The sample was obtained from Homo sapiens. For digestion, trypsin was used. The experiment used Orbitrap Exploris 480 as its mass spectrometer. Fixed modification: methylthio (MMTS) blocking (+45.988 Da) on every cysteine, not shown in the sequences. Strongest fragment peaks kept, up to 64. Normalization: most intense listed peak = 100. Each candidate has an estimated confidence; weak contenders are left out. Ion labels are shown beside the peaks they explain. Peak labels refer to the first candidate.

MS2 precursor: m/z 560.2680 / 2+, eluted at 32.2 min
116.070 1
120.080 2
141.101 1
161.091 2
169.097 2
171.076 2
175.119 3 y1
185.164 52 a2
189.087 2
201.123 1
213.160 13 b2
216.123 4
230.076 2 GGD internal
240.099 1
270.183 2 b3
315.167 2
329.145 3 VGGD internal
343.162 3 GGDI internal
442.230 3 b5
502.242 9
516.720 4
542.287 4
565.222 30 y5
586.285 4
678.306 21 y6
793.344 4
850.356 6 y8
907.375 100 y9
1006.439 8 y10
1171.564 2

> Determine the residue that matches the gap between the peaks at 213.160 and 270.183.
Between the peaks lies a gap of 57.023, matching glycine (G), for which the residue mass is 57.021.

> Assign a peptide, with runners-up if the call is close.
LVGGDIPCSGR (very high)

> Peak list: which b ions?
b2, b3 and b5.

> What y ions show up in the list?
y1, y5, y6, y8, y9 and y10.